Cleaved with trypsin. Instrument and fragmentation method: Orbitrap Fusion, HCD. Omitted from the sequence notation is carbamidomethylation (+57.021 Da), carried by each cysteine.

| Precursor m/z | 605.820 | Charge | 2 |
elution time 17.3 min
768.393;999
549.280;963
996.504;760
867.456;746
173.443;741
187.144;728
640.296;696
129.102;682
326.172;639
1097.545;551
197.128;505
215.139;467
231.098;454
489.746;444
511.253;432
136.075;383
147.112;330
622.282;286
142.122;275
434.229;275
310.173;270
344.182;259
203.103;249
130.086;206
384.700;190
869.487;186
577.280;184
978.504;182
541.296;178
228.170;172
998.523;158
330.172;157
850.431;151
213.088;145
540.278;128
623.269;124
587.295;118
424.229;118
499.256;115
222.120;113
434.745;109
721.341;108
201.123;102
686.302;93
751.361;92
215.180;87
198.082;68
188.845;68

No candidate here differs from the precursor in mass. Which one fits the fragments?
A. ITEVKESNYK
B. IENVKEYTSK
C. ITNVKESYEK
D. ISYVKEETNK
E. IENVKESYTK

Pick A, ITEVKESNYK. Matched b and y ion counts: 13 for A, 3 for B, 5 for C, 5 for D and 3 for E.

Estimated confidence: secure, 99%
Labelled peaks: 129.102 -> y1-H2O | 130.086 -> y1-NH3 | 136.075 -> Imm-Y | 147.112 -> y1 | 187.144 -> a2 | 197.128 -> b2-H2O | 203.103 -> int. TE-CO | 213.088 -> int. TE-H2O | 215.139 -> b2 | 228.170 -> int. VK | 231.098 -> int. TE | 310.173 -> y2 | 326.172 -> b3-H2O | 344.182 -> b3 | 384.700 -> y6++ | 434.229 -> y7++ | 489.746 -> y8-H2O++ | 511.253 -> y4 | 540.278 -> y9-H2O++ | 549.280 -> y9++ | 622.282 -> y5-H2O | 623.269 -> y5-NH3 | 640.296 -> y5 | 751.361 -> y6-NH3 | 768.393 -> y6 | 850.431 -> y7-NH3 | 867.456 -> y7 | 978.504 -> y8-H2O | 996.504 -> y8 | 1097.545 -> y9